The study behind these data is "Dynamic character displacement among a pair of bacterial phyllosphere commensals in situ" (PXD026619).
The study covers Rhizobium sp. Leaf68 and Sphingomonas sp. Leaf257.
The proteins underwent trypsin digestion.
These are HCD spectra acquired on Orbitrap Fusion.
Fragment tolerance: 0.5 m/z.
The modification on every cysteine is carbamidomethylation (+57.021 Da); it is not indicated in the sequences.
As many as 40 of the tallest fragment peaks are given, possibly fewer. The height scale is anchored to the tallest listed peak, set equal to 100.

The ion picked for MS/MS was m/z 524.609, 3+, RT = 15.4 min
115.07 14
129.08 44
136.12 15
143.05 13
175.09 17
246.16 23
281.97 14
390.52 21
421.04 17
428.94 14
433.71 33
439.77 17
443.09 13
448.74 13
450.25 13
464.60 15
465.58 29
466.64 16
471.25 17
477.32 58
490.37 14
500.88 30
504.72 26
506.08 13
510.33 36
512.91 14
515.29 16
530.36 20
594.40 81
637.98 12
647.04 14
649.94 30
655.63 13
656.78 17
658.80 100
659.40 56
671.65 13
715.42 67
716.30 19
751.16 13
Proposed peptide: AAIEQEKAAREEAR
Confidence: almost certain, 99%
Formula: C64H110N22O24; Theoretical neutral mass: 1570.8063 Da; Explained intensity: 43%; Bond coverage: 7 of 13; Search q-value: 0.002; Measured neutral mass: 1570.805 Da; Stretches of unproven order: E6-E12
Assigned peaks: a2 115.07; b2 143.05; y1 175.09; y2 246.16; y11+++ 439.77; b12+++ 443.09; y12+++ 477.32; y9++ 530.36; y10++ 594.40; y11++ 658.80; y12++ 715.42; y13++ 751.16